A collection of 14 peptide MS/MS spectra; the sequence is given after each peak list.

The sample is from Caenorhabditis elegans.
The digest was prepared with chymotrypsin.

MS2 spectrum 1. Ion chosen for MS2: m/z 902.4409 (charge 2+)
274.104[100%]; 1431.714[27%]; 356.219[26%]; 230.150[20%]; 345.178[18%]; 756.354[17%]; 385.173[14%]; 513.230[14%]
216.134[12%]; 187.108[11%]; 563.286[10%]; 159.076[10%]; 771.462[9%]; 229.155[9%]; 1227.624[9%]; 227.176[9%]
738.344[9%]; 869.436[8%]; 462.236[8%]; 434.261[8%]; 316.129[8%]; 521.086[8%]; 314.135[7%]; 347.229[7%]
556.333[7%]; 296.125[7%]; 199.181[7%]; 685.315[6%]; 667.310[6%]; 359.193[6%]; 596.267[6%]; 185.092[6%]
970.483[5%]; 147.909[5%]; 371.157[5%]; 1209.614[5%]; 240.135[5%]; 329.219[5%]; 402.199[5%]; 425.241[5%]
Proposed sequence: TGDVPSEAQTAAITKEW
Assignment confidence: 90%
Mass error: -0.8 ppm
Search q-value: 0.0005
Organism: Caenorhabditis elegans
Measured neutral mass: 1802.867 Da
Fragment assignments:
m/z 462.236: y3
m/z 563.286: y4
m/z 1431.714: y13
m/z 159.076: b2
m/z 274.104: b3
m/z 316.129: y2-H2O
m/z 296.125: internal-PSE-H2O
m/z 314.135: internal-PSE
m/z 359.193: internal-TKE
m/z 385.173: internal-PSEA
m/z 513.230: internal-PSEAQ

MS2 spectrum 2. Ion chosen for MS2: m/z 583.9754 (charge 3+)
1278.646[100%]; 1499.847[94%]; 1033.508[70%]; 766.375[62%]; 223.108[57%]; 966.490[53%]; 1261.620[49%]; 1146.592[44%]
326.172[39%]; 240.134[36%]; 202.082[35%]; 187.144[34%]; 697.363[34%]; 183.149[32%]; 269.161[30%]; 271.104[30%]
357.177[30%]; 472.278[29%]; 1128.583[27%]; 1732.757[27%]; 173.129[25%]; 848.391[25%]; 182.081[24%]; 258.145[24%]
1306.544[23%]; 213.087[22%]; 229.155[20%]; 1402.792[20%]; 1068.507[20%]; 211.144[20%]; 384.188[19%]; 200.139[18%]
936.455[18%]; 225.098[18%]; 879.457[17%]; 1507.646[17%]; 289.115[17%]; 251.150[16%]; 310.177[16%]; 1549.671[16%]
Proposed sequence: KETLPLDQQHEGKIN
Assignment confidence: 90%
Mass error: -0.8 ppm
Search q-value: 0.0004
Organism: Caenorhabditis elegans
Measured neutral mass: 1748.904 Da
Fragment assignments:
m/z 697.363: y6
m/z 1068.507: y9
m/z 1278.646: y11
m/z 258.145: b2
m/z 472.278: b4
m/z 936.455: y8-NH3
m/z 1261.620: y11-NH3
m/z 240.134: b2-H2O
m/z 326.172: internal-PLD
m/z 357.177: internal-LDQ

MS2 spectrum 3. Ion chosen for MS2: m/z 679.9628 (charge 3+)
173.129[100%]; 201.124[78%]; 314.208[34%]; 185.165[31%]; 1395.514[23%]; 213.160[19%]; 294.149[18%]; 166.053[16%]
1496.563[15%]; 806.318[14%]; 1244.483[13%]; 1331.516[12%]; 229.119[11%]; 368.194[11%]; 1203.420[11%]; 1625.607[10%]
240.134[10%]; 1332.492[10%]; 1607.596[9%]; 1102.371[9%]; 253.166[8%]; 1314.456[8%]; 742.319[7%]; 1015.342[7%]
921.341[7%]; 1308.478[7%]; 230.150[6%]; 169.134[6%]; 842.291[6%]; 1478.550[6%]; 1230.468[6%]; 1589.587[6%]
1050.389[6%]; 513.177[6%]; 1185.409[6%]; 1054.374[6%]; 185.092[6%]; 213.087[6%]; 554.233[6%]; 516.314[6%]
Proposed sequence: SILVETSGSNEDHDMEKM(ox)
Assignment confidence: 98%
Mass error: -0.1 ppm
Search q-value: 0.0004
Organism: Caenorhabditis elegans
Measured neutral mass: 2036.867 Da
Fragment assignments:
m/z 166.053: y1
m/z 294.149: y2
m/z 554.233: y4
m/z 806.318: y6
m/z 921.341: y7
m/z 1050.389: y8
m/z 1308.478: y11
m/z 1395.514: y12
m/z 1496.563: y13
m/z 1625.607: y14
m/z 201.124: b2
m/z 314.208: b3
m/z 230.150: y2-CH4SO
m/z 742.319: y6-CH4SO
m/z 1244.483: y11-CH4SO
m/z 1331.516: y12-CH4SO
m/z 1478.550: y13-H2O
m/z 1607.596: y14-H2O
m/z 173.129: a2
m/z 185.165: internal-LV-CO
m/z 213.160: internal-LV
m/z 229.119: internal-VE
m/z 513.177: internal-HDME

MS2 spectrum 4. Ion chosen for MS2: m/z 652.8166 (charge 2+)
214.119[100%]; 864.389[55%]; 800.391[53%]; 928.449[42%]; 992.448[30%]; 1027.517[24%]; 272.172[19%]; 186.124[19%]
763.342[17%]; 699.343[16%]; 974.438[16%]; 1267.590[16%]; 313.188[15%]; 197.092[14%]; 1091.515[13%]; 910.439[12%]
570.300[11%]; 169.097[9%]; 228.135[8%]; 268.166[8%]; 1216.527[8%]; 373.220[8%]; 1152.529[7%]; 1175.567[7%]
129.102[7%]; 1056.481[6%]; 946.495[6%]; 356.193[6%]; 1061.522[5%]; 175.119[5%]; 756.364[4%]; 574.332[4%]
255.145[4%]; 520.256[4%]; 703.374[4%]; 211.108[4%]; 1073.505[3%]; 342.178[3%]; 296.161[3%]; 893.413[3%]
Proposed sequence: VNVQTENM(ox)TPR
Assignment confidence: 99%
Mass error: -0.3 ppm
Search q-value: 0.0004
Organism: Caenorhabditis elegans
Measured neutral mass: 1303.619 Da
Fragment assignments:
m/z 175.119: y1
m/z 272.172: y2
m/z 373.220: y3
m/z 520.256: y4
m/z 763.342: y6
m/z 864.389: y7
m/z 992.448: y8
m/z 1091.515: y9
m/z 214.119: b2
m/z 313.188: b3
m/z 255.145: y2-NH3
m/z 356.193: y3-NH3
m/z 570.300: y5-CH4SO
m/z 699.343: y6-CH4SO
m/z 800.391: y7-CH4SO
m/z 928.449: y8-CH4SO
m/z 974.438: y8-H2O
m/z 1027.517: y9-CH4SO
m/z 1073.505: y9-H2O
m/z 197.092: b2-NH3
m/z 296.161: b3-NH3
m/z 186.124: a2
m/z 228.135: internal-VQ
m/z 342.178: internal-NVQ

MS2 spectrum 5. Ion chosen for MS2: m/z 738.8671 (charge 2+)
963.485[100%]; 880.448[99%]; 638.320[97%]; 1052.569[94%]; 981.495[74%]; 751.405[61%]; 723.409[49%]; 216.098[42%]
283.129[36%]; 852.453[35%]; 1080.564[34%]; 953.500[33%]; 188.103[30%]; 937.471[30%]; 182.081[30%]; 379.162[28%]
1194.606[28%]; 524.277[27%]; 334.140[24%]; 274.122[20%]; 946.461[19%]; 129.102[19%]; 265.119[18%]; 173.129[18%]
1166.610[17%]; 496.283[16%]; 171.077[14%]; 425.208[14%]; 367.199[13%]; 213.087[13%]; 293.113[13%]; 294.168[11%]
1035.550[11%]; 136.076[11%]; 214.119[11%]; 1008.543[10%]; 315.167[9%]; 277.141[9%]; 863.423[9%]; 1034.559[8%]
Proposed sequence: RHMVNLETVNTY
Assignment confidence: 99%
Mass error: +0.4 ppm
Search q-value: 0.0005
Organism: Caenorhabditis elegans
Measured neutral mass: 1475.720 Da
Fragment assignments:
m/z 182.081: y1
m/z 283.129: y2
m/z 294.168: b2
m/z 425.208: b3
m/z 524.277: b4
m/z 638.320: b5
m/z 751.405: b6
m/z 880.448: b7
m/z 981.495: b8
m/z 1080.564: b9
m/z 1194.606: b10
m/z 265.119: y2-H2O
m/z 379.162: y3-H2O
m/z 277.141: b2-NH3
m/z 367.199: b6-H2O^2
m/z 863.423: b7-NH3
m/z 963.485: b8-H2O
m/z 496.283: a4
m/z 723.409: a6
m/z 852.453: a7
m/z 953.500: a8
m/z 1052.569: a9
m/z 1166.610: a10
m/z 188.103: internal-NT-CO
m/z 214.119: internal-VN
m/z 216.098: internal-NT
m/z 315.167: internal-TVN
m/z 136.076: Imm-Y

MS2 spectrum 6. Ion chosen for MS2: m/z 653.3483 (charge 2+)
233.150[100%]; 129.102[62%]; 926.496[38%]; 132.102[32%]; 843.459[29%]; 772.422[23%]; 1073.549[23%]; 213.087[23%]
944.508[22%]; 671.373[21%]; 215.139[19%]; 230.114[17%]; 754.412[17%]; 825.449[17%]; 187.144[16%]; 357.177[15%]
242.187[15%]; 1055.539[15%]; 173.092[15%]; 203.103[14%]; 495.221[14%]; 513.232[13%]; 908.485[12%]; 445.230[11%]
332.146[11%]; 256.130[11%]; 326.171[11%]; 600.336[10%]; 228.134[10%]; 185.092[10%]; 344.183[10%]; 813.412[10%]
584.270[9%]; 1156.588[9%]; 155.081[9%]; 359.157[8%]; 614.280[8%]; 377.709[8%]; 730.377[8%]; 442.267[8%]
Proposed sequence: IKAEGTATATETL
Assignment confidence: 99%
Mass error: -0.2 ppm
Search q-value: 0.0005
Organism: Caenorhabditis elegans
Measured neutral mass: 1304.682 Da
Fragment assignments:
m/z 132.102: y1
m/z 233.150: y2
m/z 242.187: b2
m/z 442.267: b4
m/z 600.336: b6
m/z 671.373: b7
m/z 772.422: b8
m/z 843.459: b9
m/z 944.508: b10
m/z 1073.549: b11
m/z 215.139: y2-H2O
m/z 344.183: y3-H2O
m/z 445.230: y4-H2O
m/z 754.412: b8-H2O
m/z 377.709: b8-H2O^2
m/z 825.449: b9-H2O
m/z 926.496: b10-H2O
m/z 1055.539: b11-H2O
m/z 1156.588: b12-H2O
m/z 155.081: internal-TA-H2O
m/z 173.092: internal-TA
m/z 230.114: internal-GTA
m/z 332.146: internal-TET
m/z 359.157: internal-AEGT

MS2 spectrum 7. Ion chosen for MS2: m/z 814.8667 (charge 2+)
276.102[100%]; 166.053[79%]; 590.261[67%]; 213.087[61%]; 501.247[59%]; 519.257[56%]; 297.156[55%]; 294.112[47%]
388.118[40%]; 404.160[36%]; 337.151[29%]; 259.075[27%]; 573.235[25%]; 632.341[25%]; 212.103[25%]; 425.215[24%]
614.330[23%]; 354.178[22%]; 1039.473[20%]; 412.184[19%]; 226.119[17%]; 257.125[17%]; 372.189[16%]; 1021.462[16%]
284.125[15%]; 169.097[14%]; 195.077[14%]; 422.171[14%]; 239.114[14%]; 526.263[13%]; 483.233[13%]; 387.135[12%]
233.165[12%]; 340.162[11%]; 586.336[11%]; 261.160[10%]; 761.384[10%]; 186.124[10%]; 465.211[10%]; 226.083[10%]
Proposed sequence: ENKFIEYDPAQQM(ox)
Assignment confidence: 99%
Mass error: +0.0 ppm
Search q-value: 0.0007
Organism: Caenorhabditis elegans
Measured neutral mass: 1627.719 Da
Fragment assignments:
m/z 166.053: y1
m/z 294.112: y2
m/z 422.171: y3
m/z 590.261: y5
m/z 372.189: b3
m/z 519.257: b4
m/z 632.341: b5
m/z 761.384: b6
m/z 1039.473: b8
m/z 276.102: y2-H2O
m/z 404.160: y3-H2O
m/z 526.263: y5-CH4SO
m/z 573.235: y5-NH3
m/z 226.083: b2-H2O
m/z 354.178: b3-H2O
m/z 501.247: b4-H2O
m/z 614.330: b5-H2O
m/z 1021.462: b8-H2O
m/z 169.097: internal-PA
m/z 213.087: internal-DP
m/z 233.165: internal-FI-CO
m/z 257.125: internal-QQ
m/z 261.160: internal-FI
m/z 284.125: internal-DPA
m/z 297.156: internal-PAQ
m/z 412.184: internal-DPAQ
m/z 425.215: internal-PAQQ

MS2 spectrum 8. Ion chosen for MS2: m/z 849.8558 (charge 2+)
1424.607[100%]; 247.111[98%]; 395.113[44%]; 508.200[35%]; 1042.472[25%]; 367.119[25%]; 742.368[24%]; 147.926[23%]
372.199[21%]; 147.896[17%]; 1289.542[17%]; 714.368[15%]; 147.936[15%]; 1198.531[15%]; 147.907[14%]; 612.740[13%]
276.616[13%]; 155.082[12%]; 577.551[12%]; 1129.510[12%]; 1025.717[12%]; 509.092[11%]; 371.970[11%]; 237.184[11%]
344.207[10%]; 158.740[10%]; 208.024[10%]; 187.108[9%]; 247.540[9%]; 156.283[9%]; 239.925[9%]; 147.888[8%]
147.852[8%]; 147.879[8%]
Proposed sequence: RSQPC(cam)LGQDSC(cam)YPM
Assignment confidence: 90%
Mass error: +0.6 ppm
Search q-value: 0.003
Organism: Caenorhabditis elegans
Measured neutral mass: 1697.697 Da
Fragment assignments:
m/z 247.111: y2
m/z 372.199: b3
m/z 742.368: b6
m/z 1042.472: b9
m/z 1129.510: b10
m/z 1289.542: b11
m/z 344.207: a3
m/z 714.368: a6

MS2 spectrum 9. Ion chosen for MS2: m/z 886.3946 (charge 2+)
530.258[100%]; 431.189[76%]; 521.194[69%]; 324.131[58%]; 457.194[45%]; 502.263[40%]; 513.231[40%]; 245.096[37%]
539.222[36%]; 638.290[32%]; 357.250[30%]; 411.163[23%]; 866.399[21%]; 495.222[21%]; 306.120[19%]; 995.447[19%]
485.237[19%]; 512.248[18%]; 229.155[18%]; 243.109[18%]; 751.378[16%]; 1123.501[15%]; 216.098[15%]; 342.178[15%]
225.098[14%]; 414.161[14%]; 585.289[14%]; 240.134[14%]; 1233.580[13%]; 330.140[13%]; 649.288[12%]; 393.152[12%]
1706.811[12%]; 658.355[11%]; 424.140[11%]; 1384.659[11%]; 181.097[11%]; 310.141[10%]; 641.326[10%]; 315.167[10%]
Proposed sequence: DAHSQVLDEQKPM(ox)EE
Assignment confidence: 99%
Mass error: +0.9 ppm
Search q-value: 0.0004
Organism: Caenorhabditis elegans
Measured neutral mass: 1770.775 Da
Fragment assignments:
m/z 424.140: y3
m/z 521.194: y4
m/z 649.288: y5
m/z 1233.580: y10
m/z 324.131: b3
m/z 411.163: b4
m/z 539.222: b5
m/z 638.290: b6
m/z 751.378: b7
m/z 866.399: b8
m/z 995.447: b9
m/z 1123.501: b10
m/z 457.194: y4-CH4SO
m/z 585.289: y5-CH4SO
m/z 1384.659: y12-CH4SO
m/z 306.120: b3-H2O
m/z 393.152: b4-H2O
m/z 315.167: internal-SQV

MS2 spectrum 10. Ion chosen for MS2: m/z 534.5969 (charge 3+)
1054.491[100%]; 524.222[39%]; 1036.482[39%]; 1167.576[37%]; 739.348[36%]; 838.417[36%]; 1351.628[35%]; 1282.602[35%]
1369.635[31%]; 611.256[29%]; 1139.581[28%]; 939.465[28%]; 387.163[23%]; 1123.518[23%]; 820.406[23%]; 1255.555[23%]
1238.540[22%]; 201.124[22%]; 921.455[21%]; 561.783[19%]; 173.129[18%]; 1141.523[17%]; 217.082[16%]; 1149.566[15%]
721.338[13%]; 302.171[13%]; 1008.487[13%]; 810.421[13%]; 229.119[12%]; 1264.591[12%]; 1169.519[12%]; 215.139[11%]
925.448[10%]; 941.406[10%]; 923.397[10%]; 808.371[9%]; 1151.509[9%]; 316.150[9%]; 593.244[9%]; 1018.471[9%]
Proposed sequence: DRDHSKVTDIDSLT
Assignment confidence: 99%
Mass error: -0.3 ppm
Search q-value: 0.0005
Organism: Caenorhabditis elegans
Measured neutral mass: 1600.769 Da
Fragment assignments:
m/z 387.163: b3
m/z 524.222: b4
m/z 611.256: b5
m/z 739.348: b6
m/z 838.417: b7
m/z 939.465: b8
m/z 1054.491: b9
m/z 1167.576: b10
m/z 1282.602: b11
m/z 1369.635: b12
m/z 215.139: y2-H2O
m/z 302.171: y3-H2O
m/z 593.244: b5-H2O
m/z 721.338: b6-H2O
m/z 820.406: b7-H2O
m/z 921.455: b8-H2O
m/z 1036.482: b9-H2O
m/z 1149.566: b10-H2O
m/z 1264.591: b11-H2O
m/z 1351.628: b12-H2O
m/z 810.421: a7
m/z 1139.581: a10
m/z 173.129: internal-VT-CO
m/z 201.124: internal-VT
m/z 217.082: internal-TD
m/z 229.119: internal-DI
m/z 316.150: internal-VTD

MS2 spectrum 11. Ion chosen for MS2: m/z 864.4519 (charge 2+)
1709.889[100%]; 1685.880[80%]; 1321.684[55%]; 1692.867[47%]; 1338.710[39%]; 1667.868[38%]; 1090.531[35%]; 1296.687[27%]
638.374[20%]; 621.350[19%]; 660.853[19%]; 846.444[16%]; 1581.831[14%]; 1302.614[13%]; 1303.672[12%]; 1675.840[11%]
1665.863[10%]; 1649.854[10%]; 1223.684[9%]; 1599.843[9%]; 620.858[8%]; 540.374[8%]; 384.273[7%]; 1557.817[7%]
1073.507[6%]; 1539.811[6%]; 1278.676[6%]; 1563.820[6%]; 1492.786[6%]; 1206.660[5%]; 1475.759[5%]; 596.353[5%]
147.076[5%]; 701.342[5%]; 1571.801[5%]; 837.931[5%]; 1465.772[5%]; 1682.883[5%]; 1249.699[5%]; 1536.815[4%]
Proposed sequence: RLRPDRVAMQDATAQ
Assignment confidence: 90%
Mass error: -0.3 ppm
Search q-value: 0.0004
Organism: Caenorhabditis elegans
Measured neutral mass: 1726.889 Da
Fragment assignments:
m/z 147.076: y1
m/z 1090.531: y10
m/z 1302.614: y12
m/z 1571.801: y14
m/z 638.374: b5
m/z 1223.684: b10
m/z 1338.710: b11
m/z 1581.831: b14
m/z 1073.507: y10-NH3
m/z 621.350: b5-NH3
m/z 1206.660: b10-NH3
m/z 1321.684: b11-NH3
m/z 660.853: b11-H2O^2
m/z 1492.786: b13-H2O
m/z 1563.820: b14-H2O

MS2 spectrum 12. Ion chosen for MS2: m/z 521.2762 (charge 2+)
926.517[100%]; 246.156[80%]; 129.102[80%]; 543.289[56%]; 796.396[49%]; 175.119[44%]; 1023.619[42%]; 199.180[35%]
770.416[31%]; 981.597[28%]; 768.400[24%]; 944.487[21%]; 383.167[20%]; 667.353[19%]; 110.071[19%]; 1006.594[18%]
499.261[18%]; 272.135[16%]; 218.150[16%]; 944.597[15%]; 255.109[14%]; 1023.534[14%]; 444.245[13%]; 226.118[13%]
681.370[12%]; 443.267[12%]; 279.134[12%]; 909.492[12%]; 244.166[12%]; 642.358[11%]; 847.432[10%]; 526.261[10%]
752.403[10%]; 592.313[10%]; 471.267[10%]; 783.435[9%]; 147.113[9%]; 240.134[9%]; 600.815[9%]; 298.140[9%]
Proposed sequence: DRQVPAEAR
Assignment confidence: 99%
Mass error: +1.5 ppm
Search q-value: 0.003
Organism: Caenorhabditis elegans
Measured neutral mass: 1040.538 Da
Fragment assignments:
m/z 175.119: y1
m/z 246.156: y2
m/z 543.289: y5
m/z 642.358: y6
m/z 770.416: y7
m/z 926.517: y8
m/z 272.135: b2
m/z 499.261: b4
m/z 667.353: b6
m/z 796.396: b7
m/z 526.261: y5-NH3
m/z 752.403: y7-H2O
m/z 909.492: y8-NH3
m/z 255.109: b2-NH3
m/z 383.167: b3-NH3
m/z 471.267: a4
m/z 768.400: a7
m/z 298.140: internal-PAE

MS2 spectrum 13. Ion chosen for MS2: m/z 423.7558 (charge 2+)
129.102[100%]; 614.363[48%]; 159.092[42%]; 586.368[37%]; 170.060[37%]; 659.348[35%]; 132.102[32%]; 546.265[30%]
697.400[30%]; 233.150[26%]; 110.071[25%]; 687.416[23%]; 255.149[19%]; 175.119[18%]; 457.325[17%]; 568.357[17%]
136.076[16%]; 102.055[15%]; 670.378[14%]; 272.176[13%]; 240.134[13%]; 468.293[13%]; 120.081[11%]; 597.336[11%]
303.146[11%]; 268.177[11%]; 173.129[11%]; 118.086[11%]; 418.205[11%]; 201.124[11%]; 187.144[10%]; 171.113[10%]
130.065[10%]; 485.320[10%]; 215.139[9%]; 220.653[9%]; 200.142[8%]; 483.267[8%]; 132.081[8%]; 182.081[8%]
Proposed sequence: KRSLETL
Assignment confidence: 98%
Mass error: -0.0 ppm
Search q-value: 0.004
Measured neutral mass: 845.497 Da
Fragment assignments:
m/z 132.102: y1
m/z 233.150: y2
m/z 485.320: b4
m/z 614.363: b5
m/z 215.139: y2-H2O
m/z 268.177: b2-NH3
m/z 468.293: b4-NH3
m/z 597.336: b5-NH3
m/z 697.400: b6-H2O
m/z 457.325: a4
m/z 586.368: a5
m/z 102.055: Imm-E

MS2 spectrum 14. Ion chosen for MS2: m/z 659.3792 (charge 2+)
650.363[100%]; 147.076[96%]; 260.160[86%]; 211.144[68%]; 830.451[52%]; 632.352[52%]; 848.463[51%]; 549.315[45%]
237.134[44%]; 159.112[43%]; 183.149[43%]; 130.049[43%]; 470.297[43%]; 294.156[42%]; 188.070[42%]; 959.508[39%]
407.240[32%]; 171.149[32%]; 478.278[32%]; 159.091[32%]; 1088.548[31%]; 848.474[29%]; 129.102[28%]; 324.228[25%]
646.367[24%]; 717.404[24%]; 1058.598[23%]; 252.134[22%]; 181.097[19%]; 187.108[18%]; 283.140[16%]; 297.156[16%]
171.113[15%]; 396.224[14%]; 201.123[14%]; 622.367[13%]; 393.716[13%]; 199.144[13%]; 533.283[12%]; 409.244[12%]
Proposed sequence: VHGIAATPTPLLQ
Assignment confidence: 99%
Mass error: -1.1 ppm
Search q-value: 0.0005
Organism: Caenorhabditis elegans
Measured neutral mass: 1316.744 Da
Fragment assignments:
m/z 147.076: y1
m/z 260.160: y2
m/z 470.297: y4
m/z 237.134: b2
m/z 294.156: b3
m/z 407.240: b4
m/z 478.278: b5
m/z 549.315: b6
m/z 650.363: b7
m/z 848.463: b9
m/z 1058.598: b11
m/z 130.049: y1-NH3
m/z 632.352: b7-H2O
m/z 830.451: b9-H2O
m/z 622.367: a7
m/z 171.113: internal-GI
m/z 183.149: internal-PL-CO
m/z 211.144: internal-PL
m/z 324.228: internal-PLL
m/z 409.244: internal-PTPL